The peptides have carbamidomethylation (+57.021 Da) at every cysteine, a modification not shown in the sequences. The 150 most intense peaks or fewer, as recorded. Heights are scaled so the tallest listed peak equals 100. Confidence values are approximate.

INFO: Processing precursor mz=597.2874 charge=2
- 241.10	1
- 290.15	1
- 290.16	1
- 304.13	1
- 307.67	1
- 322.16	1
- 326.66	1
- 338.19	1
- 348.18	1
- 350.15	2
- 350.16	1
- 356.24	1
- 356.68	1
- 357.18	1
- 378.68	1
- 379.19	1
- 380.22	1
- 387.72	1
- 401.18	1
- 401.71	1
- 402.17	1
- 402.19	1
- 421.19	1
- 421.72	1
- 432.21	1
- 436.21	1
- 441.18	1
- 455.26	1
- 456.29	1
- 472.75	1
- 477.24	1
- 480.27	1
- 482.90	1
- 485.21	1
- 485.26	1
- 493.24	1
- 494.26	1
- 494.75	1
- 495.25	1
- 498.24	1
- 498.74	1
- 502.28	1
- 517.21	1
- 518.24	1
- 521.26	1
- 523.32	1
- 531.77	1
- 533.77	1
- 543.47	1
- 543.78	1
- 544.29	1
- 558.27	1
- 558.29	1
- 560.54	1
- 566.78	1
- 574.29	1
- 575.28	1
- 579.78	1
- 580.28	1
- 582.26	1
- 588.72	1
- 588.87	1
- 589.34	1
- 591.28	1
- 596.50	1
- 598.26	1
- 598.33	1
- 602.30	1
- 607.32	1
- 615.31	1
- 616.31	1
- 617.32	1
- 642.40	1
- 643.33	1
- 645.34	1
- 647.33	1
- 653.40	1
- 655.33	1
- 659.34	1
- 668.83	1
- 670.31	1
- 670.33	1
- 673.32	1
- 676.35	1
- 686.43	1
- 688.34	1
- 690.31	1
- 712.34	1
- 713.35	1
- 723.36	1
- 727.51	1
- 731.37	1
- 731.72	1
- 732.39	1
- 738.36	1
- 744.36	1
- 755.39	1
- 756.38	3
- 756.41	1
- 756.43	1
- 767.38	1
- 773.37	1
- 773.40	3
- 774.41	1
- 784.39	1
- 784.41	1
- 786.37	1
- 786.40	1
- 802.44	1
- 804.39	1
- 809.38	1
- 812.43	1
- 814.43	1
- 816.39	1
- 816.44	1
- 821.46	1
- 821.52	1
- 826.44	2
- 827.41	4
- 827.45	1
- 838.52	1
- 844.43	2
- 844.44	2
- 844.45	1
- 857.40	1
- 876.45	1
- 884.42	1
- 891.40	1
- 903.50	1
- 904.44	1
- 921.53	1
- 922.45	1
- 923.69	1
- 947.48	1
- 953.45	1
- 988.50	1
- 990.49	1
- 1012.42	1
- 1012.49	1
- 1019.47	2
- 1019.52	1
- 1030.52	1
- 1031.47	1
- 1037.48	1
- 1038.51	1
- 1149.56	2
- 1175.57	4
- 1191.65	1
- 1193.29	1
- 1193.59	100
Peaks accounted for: y2 (290.15), y5 (676.35), y6 (773.40), y7 (844.43), y8 (1030.52), b2 (350.15), b3 (421.19), b4 (518.24), b7 (904.44), b8 (1019.47), y3-H2O (401.18), y3-NH3 (402.17), y4-NH3 (558.27), y6-H2O (755.39), y6-NH3 (756.38), y6-NH3²⁺ (378.68), y7-H2O (826.44), y7-NH3 (827.41), a2 (322.16), a7 (876.45), precursor (1193.59), y6 iso1 (774.41), y7-H2O iso1 (827.45)
First choice: YWAPTREDR [90%]
Molecular formula: C53H76N16O16; Calculated monoisotopic mass: 1192.5625 Da; Mass error: -1.9 ppm; Cleavages seen: 6 of 8; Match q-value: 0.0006; Precursor neutral mass: 1192.560 Da; Cleavage: one end was not made by the enzyme; Order taken from the database: T5-E7

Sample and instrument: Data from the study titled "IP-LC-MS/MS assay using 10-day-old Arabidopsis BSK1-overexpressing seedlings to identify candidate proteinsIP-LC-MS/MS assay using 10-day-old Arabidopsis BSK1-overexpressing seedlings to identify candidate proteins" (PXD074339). The biological material was derived from Arabidopsis thaliana. Experimental condition: material: seedlings; time: 10 days; extract: anti-GFP immunoprecipitation. Proteolytic enzyme: trypsin. Fragmentation: CID; instrument: timsTOF Pro.